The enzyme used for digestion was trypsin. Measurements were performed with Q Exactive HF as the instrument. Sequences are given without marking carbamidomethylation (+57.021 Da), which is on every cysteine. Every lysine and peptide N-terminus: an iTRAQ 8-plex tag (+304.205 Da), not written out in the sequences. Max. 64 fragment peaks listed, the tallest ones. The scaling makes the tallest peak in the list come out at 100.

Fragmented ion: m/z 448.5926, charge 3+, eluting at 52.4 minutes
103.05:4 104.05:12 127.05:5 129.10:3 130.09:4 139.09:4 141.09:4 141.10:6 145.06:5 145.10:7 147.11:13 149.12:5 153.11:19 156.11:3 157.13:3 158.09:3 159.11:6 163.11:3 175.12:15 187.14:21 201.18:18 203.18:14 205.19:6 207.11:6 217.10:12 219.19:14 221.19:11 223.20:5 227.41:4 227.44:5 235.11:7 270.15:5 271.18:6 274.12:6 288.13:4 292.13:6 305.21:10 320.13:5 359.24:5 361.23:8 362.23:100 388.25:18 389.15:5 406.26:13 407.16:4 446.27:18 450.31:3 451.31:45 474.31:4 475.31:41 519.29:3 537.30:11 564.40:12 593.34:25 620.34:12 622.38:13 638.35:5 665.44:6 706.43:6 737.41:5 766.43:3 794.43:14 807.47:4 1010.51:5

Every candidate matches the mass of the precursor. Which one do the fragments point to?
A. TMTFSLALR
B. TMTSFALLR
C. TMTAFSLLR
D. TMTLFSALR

D fits best. Matched b and y ions per candidate: 7 for A, 6 for B, 6 for C and 9 for D.

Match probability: 0.99
Annotated peaks: 104.05 (imm M) | 158.09 (y1-NH3) | 175.12 (y1) | 271.18 (y2-NH3) | 305.21 (whole tag) | 359.24 (y3) | 406.26 (b1) | 446.27 (y4) | 519.29 (b2-H2O) | 537.30 (b2) | 593.34 (y5) | 620.34 (b3-H2O) | 638.35 (b3) | 706.43 (y6) | 807.47 (y7)